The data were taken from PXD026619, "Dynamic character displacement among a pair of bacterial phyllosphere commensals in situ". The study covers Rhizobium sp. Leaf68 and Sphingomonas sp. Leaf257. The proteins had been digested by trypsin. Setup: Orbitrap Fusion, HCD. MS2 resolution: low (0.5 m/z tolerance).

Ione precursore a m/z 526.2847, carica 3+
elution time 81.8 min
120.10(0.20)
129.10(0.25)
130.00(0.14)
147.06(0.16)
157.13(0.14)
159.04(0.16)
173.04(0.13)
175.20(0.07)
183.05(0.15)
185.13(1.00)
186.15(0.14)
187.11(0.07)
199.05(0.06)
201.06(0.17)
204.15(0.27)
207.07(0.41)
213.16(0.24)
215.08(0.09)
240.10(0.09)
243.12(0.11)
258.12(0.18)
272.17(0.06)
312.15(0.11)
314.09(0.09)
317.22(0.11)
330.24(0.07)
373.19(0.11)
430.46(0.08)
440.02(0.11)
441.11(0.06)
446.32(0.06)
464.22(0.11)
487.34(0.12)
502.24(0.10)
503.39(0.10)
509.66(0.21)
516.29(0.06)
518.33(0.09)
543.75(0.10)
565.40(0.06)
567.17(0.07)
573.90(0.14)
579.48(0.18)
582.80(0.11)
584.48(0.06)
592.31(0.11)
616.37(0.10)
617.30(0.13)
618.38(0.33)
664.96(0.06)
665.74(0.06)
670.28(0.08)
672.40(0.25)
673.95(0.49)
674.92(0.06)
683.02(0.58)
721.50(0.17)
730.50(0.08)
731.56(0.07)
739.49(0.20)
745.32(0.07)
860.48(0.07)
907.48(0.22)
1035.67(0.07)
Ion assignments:
147.06	y1 +K
204.15	y2 +G
317.22	y3 +L
464.22	y4 +F
592.31	y5 +K
721.50	y6 +E
907.48	y7 +W
1035.67	y8 +Q
518.33	y8(2+)
582.80	y9(2+) +E
618.38	y10(2+) +A
683.02	y11(2+) +E
739.49	y12(2+) +I
213.16	b2 +VI
207.07	b4(2+) +EA
670.28	b6 +EQ
129.10	y1-H2O
446.32	y4-H2O
573.90	y9-H2O(2+)
673.95	y11-H2O(2+)
730.50	y12-H2O(2+)
185.13	a2
120.10	imm F
159.04	imm W
Top hit: VIEAEQWEKFLGK - confident
Modified residues: none
Elemental formula: C74H113N17O21
Bonds covered: 12 of 12
Measured neutral mass: 1575.832 Da